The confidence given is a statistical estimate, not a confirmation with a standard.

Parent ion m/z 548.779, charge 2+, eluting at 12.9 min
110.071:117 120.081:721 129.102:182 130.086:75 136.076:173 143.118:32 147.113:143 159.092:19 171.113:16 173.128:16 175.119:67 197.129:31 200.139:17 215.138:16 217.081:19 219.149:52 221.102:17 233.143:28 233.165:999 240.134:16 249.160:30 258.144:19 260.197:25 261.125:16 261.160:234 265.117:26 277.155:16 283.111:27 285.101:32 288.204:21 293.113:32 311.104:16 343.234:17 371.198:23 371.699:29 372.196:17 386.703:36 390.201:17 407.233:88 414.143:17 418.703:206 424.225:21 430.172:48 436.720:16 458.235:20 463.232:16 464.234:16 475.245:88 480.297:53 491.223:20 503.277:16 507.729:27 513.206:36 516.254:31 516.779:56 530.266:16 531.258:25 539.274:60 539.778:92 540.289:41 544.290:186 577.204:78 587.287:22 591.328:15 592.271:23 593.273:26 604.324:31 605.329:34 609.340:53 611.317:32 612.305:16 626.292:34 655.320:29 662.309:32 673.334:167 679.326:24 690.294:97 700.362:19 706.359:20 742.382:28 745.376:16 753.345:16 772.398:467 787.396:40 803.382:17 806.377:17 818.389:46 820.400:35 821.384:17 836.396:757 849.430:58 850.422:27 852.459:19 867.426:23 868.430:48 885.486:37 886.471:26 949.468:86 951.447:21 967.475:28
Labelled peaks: 147.113 y1 +K, 260.197 y2 +I, 407.233 y3 +M[Oxidation], 544.290 y4 +H, 673.334 y5 +E, 836.396 y6 +Y, 418.703 y6 2+, 475.245 y7 2+ +I, 261.160 b2 +FI, 424.225 b3 +Y, 129.102 y1-H2O, 130.086 y1-NH3, 343.234 y3-CH4SO, 609.340 y5-CH4SO, 655.320 y5-H2O, 772.398 y6-CH4SO, 818.389 y6-H2O, 386.703 y6-CH4SO 2+, 885.486 y7-CH4SO, 233.165 a2, 516.779 precursor-CH4SO 2+, 539.778 precursor-H2O 2+, 249.160 IY-CO internal, 261.125 M[Oxidation]I internal, 265.117 YE-CO internal, 277.155 IY internal, 285.101 HM[Oxidation] internal, 293.113 YE internal, 414.143 EHM[Oxidation] internal, 430.172 YEH internal, 577.204 YEHM[Oxidation] internal, 110.071 imm(H), 120.081 imm(F), 136.076 imm(Y)
Candidate sequences:
  FIYEHM[Oxidation]IK - 99%
Backbone bonds with an ion: 7 of 7; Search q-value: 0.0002; Order taken from the database: none

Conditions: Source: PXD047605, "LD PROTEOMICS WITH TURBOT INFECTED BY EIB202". Sample from Scophthalmus maximus. Sample details: material: liver lipid droplets; time: 48 hours post-injection; treatment: PBS injection (control). Digestion was done with trypsin. Mass spectrometer: Q Exactive HF. Fragmentation method: HCD.